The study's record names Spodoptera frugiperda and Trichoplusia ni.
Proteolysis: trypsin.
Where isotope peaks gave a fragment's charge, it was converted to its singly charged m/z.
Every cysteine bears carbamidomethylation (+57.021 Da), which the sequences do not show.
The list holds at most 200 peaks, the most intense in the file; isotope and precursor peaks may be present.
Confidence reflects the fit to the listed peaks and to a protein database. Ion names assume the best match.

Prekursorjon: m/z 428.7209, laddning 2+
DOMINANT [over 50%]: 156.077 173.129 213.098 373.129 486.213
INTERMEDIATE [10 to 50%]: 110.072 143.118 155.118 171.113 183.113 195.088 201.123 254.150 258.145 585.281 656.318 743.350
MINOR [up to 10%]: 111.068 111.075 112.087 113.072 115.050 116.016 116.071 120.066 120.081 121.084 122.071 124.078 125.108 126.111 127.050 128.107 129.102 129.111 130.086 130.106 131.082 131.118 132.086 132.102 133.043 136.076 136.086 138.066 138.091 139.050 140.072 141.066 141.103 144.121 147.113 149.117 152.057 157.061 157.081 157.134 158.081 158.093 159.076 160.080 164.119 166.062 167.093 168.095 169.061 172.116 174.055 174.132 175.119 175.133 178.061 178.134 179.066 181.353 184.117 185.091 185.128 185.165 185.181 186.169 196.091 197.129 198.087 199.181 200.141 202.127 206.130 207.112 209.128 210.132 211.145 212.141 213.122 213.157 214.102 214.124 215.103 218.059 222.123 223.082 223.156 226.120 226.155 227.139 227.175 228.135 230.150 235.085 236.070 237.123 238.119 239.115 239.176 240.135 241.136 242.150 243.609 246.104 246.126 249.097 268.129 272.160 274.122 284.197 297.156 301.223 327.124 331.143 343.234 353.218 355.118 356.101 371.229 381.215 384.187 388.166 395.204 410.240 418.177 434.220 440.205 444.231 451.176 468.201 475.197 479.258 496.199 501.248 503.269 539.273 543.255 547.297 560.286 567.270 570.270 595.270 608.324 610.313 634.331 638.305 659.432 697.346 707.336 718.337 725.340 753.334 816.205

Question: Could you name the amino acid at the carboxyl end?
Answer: Histidine, symbol H.

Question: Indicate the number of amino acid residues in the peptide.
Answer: Its length is 8 residues.

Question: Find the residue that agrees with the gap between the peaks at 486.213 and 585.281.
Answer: The gap is 99.068, which matches valine (V), residue mass 99.068.

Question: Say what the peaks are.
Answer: 110.072 immonium H, 111.075 immonium H M+1, 131.082 SA-CO internal, 132.086 SA-CO internal M+1, 133.043 immonium C(cam), 138.066 y1-H2O, 141.066 SA-H2O internal, 143.118 AV-CO internal, 144.121 AV-CO internal M+1, 156.077 y1, 157.081 y1 M+1, 159.076 SA internal, 160.080 SA internal M+1, 171.113 AV internal, 172.116 AV internal M+1, 173.129 a2, 174.132 a2 M+1, 183.113 b2-H2O, 184.117 b2-H2O M+1, 195.088 y2-H2O, 196.091 y2-H2O M+1, 201.123 b2, 202.127 b2 M+1, 213.098 y2, 214.102 y2 M+1, 215.103 y2 M+2, 218.059 CG internal, 240.135 SAV-H2O internal, 241.136 SAV-H2O internal M+1, 243.609 y4²⁺, 246.126 LC-CO internal, 254.150 b3-H2O, 258.145 SAV internal, 272.160 b3, 274.122 LC internal, 284.197 AVL internal, 331.143 LCG internal, 343.234 a4, 353.218 b4-H2O, 355.118 y3-H2O, 371.229 b4, 373.129 y3, 468.201 y4-H2O, 486.213 y4, 585.281 y5, 656.318 y6, 725.340 y7-H2O, 743.350 y7

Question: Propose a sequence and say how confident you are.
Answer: LSAVLCGH - very strong, 99%